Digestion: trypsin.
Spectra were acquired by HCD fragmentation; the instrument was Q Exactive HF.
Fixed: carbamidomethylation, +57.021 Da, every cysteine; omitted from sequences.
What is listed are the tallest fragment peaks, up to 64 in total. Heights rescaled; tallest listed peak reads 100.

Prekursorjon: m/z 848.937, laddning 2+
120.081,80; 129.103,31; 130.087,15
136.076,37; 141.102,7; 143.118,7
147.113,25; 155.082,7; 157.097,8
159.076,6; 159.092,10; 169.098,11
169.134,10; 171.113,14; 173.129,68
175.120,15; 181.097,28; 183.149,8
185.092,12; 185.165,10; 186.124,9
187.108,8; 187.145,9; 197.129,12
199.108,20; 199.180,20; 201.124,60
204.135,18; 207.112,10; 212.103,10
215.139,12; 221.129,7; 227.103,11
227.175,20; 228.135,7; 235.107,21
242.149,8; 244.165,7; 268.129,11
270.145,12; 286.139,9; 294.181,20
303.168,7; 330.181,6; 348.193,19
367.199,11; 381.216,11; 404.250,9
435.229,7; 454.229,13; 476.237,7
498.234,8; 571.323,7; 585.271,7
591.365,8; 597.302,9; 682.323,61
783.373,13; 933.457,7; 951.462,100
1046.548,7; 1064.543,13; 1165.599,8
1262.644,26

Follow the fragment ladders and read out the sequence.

The uncharged mass of the precursor at m/z 848.937 (2+) is 1695.859 Da.

The y series is read from the C-terminus and starts from water plus a proton (19.018):
y1 147.113: +128.095 = K
y2 204.135: +57.022 = G
y3 367.199: +163.064 = Y
y4 454.229: +87.030 = S
y5 585.271: +131.042 = M
y6 682.323: +97.052 = P
y7 783.373: +101.050 = T
y9 951.462: +168.089 = possibly A + P
y10 1064.543: +113.081 = L/I
y11 1165.599: +101.056 = T
y12 1262.644: +97.045 = P
MH+ - last y ion: 434.22 = a stretch that the mass alone does not identify

b series (read from the N-terminus; start 1.007, a proton):
b2 201.124: +200.117 = possibly L/I + S, or T + V
b3 348.193: +147.069 = F
b4 435.229: +87.036 = S

Result: {200.117}FSPTL{168.089}TPMSYGK, incomplete where a mass is shown. Read L as L or I.

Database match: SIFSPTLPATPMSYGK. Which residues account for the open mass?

200.117: SI, 200.116 by calculation
168.089: PA, 168.090 by calculation
Peptide mass: 1695.854 Da (calculated).

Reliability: 0.99
Matched peaks: y1 147.113, y2 204.135, y3 367.199, y4 454.229, y5 585.271, y6 682.323, y7 783.373, y9 951.462, y9(2+) 476.237, y10 1064.543, y11 1165.599, y12 1262.644, b2 201.124, b3 348.193, b4 435.229, y1-18 129.103, y1-17 130.087, y2-18 186.124, y2-17 187.108, y9-18 933.457, b3-18 330.181, a2 173.129, internal PA-28 141.102, internal SP-28 157.097, internal PA 169.098, internal PT-28 171.113, internal PT-18 181.097, internal SP 185.092, internal TL-28 187.145, internal TL-18 197.129, internal PT 199.108, internal FS-28 207.112, internal TL 215.139, internal FS 235.107, internal SPT-18 268.129, internal PAT 270.145, internal SPT 286.139, Imm-F 120.081, Imm-Y 136.076